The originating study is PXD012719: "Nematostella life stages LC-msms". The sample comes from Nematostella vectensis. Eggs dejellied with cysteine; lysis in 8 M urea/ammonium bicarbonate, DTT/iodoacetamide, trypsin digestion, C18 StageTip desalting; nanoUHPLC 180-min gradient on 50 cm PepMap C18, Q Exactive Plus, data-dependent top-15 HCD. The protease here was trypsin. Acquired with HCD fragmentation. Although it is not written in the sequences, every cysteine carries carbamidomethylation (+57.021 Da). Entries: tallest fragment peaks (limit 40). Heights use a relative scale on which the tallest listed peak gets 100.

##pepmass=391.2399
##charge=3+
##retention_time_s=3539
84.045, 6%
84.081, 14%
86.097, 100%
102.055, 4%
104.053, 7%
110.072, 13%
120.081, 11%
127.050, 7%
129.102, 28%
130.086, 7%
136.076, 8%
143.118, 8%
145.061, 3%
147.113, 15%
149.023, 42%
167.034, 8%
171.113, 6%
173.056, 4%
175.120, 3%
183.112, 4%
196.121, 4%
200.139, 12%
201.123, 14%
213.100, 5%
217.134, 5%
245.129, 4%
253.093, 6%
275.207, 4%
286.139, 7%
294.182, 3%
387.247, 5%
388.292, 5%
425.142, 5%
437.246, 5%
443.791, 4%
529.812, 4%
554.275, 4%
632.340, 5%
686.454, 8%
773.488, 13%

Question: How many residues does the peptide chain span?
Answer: 12 residues long.

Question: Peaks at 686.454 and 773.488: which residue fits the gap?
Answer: A gap of 87.034 fits serine (S), residue mass 87.032.

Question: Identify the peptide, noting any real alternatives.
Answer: LGDLSGGAILKK
Probability correct: 99%
Alternatives: nothing close

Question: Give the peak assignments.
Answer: 84.081 is imm. K-NH3, 86.097 is imm. L/I, 127.050 is int(SG-H2O), 129.102 is y1-H2O, 130.086 is y1-NH3, 143.118 is a2, 145.061 is int(SG), 147.113 is y1, 171.113 is b2, 173.056 is int(GD), 183.112 is int(LS-H2O), 201.123 is int(LS), 275.207 is y2, 286.139 is b3, 387.247 is y8++, 388.292 is y3, 443.791 is y9++, 529.812 is y11++, 686.454 is y7, 773.488 is y8

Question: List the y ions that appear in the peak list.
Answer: y1, y2, y3, y7, y8, y9 and y11.